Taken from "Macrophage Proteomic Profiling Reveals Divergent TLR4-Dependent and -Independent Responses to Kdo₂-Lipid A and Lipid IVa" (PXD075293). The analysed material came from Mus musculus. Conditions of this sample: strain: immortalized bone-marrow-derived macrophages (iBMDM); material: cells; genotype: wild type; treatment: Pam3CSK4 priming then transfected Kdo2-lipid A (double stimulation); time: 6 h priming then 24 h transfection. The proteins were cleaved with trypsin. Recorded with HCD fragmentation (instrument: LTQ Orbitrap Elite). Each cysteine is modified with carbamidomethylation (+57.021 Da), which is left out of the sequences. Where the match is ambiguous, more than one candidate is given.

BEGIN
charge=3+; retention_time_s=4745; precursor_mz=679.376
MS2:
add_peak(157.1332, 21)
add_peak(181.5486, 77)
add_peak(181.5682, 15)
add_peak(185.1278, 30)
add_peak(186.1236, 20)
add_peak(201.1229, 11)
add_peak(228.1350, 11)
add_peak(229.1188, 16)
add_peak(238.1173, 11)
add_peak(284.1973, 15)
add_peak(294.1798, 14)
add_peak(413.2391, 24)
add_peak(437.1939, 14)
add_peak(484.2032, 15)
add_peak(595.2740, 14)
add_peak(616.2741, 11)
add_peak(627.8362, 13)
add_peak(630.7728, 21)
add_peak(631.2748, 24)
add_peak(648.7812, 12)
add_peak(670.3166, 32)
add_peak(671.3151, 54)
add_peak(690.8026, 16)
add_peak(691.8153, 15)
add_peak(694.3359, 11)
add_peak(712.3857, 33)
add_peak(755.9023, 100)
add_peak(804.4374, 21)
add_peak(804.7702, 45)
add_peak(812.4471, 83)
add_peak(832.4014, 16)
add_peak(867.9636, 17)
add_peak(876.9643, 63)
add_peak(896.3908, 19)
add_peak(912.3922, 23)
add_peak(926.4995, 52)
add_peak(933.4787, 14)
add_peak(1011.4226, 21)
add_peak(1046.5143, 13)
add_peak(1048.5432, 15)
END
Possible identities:
#1 ALVELSGNSPHDITSVLKR, probability 90%
Mods: none; Molecular formula: C88H150N26O29; Monoisotopic mass: 2035.1062 Da; Share of listed intensity explained: 44%; Backbone bonds with an ion: 5 of 18; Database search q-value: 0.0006
What each peak is:
157.1332  a2
185.1278  b2
201.1229  internal-LS
229.1188  internal-VE
284.1973  b3
413.2391  b4
712.3857  y13++
755.9023  y14++
812.4471  y15++
867.9636  y16-H2O++
876.9643  y16++
926.4995  y17++